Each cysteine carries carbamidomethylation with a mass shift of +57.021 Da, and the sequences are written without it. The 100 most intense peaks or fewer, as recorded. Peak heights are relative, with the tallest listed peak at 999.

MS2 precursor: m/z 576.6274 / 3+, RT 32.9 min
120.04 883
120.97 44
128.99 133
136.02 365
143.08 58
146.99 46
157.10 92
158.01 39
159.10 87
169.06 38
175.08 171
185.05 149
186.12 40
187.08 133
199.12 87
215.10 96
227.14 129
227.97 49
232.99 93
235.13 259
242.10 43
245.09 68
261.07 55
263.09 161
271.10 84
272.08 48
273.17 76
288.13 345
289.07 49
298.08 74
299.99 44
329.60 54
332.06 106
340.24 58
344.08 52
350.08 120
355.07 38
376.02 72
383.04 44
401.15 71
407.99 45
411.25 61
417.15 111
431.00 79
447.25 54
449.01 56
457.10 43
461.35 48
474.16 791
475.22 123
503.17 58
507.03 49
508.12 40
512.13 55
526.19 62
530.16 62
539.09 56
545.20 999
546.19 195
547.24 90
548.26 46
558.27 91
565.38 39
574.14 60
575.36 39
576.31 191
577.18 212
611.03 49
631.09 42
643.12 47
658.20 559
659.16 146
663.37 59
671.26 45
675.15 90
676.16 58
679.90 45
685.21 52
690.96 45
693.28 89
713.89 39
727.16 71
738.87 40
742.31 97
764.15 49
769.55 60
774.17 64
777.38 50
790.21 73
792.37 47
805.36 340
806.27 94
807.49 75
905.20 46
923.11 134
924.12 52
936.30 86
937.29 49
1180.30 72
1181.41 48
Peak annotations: 175.08: y1 +R, 288.13: y2 +I, 417.15: y3 +E, 474.16: y4 +G, 545.20: y5 +A, 658.20: y6 +L, 805.36: y7 +F, 936.30: y8 +M, 263.09: b2 +VY, 350.08: b3 +S, 663.37: b6 +VVD, 792.37: b7 +E, 777.38: b14^2, 157.10: y1-18, 271.10: y2-17, 245.09: b2-18, 235.13: a2, 332.06: b3-18 or b6^2, 120.04: immonium F, 136.02: immonium Y, 475.22: y4 isotope, 546.19: y5 isotope, 659.16: y6 isotope, 806.27: y7 isotope, 937.29: y8 isotope
Proposed sequence: VYSVVDEMFLAGEIR
Probability correct: 0.99
Lower-ranked matches: none
Theoretical neutral mass: 1726.8600 Da
Mass error: +0.2 ppm
Cleavages seen: 11 of 14
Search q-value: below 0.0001
Protein match: AP complex subunit sigma (AP-2sigma, Q9VDC3)
Protein positions: 110-124
Organism: Drosophila melanogaster
Measured neutral mass: 1726.860 Da

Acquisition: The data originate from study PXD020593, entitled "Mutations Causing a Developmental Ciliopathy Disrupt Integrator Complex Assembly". Species in the dataset: Drosophila melanogaster and Homo sapiens. The sample: strain: S2. Proteolysis was carried out with trypsin. The mass spectrometer used for acquisition was Orbitrap Fusion. MS2 resolution: low (0.5 m/z tolerance).